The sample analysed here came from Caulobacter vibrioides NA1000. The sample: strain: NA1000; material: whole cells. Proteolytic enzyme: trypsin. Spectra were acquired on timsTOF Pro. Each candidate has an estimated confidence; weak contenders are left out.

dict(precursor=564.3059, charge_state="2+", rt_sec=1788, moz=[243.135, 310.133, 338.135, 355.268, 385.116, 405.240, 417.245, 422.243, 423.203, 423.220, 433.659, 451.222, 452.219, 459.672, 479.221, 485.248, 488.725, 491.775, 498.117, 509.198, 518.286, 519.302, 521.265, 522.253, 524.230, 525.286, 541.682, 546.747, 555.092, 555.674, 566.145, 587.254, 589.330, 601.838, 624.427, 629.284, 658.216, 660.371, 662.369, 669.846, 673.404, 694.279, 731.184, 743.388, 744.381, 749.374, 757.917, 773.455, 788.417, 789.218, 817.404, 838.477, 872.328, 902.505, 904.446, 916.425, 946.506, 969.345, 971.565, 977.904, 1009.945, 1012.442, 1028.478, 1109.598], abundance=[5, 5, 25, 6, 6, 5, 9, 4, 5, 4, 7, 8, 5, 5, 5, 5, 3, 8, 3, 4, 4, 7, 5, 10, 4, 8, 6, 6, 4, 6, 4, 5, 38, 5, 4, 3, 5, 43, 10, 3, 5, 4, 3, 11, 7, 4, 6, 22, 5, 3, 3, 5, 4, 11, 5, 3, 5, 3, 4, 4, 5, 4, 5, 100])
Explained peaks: 417.245 y3, 518.286 y4, 589.330 y5, 660.371 y6, 773.455 y7, 902.505 y8, 338.135 b3-17, 451.222 b4-17, 521.265 b5-18, 522.253 b5-17
Candidate: QPELAATLER
ID confidence: high
Modifications: none | Formula: C48H82N14O17 | Calculated mass: 1126.5982 Da | Error: -0.9 ppm | Matched intensity: 32% | Bond coverage: 6 of 9 | Protein: Glutathione hydrolase proenzyme (CCNA_00103, A0A0H3C2R7) | Location: 208-217 | Neutral mass: 1126.597 Da | Order not shown by the fragments: Q1-P2, L8-R10